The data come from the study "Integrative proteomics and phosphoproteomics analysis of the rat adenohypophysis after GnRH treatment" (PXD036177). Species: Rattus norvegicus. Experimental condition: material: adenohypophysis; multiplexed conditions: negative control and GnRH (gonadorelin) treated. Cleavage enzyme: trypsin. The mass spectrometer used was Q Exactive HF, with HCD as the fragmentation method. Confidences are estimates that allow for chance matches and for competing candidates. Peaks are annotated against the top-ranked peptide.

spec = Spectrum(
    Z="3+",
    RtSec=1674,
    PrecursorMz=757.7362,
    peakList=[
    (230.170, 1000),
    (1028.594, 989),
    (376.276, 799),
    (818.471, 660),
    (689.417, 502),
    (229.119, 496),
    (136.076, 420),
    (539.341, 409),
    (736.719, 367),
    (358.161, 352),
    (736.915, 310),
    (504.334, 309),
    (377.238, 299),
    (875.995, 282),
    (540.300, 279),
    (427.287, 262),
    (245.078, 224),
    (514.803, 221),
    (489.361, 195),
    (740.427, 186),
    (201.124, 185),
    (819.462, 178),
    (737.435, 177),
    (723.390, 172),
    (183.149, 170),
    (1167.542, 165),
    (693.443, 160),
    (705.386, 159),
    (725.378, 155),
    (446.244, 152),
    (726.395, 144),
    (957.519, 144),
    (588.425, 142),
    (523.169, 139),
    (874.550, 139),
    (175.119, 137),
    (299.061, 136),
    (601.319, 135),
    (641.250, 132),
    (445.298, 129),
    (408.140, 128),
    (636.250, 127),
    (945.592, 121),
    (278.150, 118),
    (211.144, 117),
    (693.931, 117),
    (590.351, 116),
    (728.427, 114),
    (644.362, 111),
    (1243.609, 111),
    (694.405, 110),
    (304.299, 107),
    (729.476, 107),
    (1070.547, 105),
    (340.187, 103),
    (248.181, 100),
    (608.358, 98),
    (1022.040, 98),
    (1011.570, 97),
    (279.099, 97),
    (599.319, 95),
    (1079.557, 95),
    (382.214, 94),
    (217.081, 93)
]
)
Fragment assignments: y1 +K[TMT6plex] = 376.276 | y2 +Q = 504.334 | y4 +GQ = 689.417 | y5 +E = 818.471 | y7 +PI = 1028.594 | y7 2+ = 514.803 | y11 2+ = 875.995 | y12 2+ +Y = 957.519 | y13 2+ +E = 1022.040 | y14 2+ +D = 1079.557 | b2 +ID = 229.119 | b3 +E = 358.161 | b5 +YD = 636.250 | b8 +YSK[TMT6plex] = 1243.609 | y7-NH3 = 1011.570 | y9-NH3 2+ = 728.427 | y14-H2O 2+ = 1070.547 | a2 = 201.124 | internal-PI-CO = 183.149 | internal-PI = 211.144 | internal-DE-CO = 217.081 | internal-DE = 245.078 | internal-YD = 279.099 | internal-PIE = 340.187 | internal-DEY = 408.140 | internal-SK[TMT6plex]-H2O = 427.287 | internal-SK[TMT6plex] = 445.298 | internal-DEYD = 523.169 | internal-YSK[TMT6plex]-H2O = 590.351 | internal-YSK[TMT6plex] = 608.358 | internal-DYSK[TMT6plex] = 723.390 | Imm-Y = 136.076 | intact tag = 230.170
Match: IDEYDYSK[TMT6plex]PIEGQQK[TMT6plex]
Match probability: 0.99
Modifications: a TMT 6/10/11-plex tag on K8 and a TMT 6/10/11-plex tag on K15
Theoretical neutral mass: 2270.1836 Da
Matched intensity: 63%
Source protein: Succinate dehydrogenase [ubiquinone] flavoprotein subunit, mitochondrial (Sdha, Q920L2)
Protein's organism: Rattus norvegicus
Neutral mass: 2270.187 Da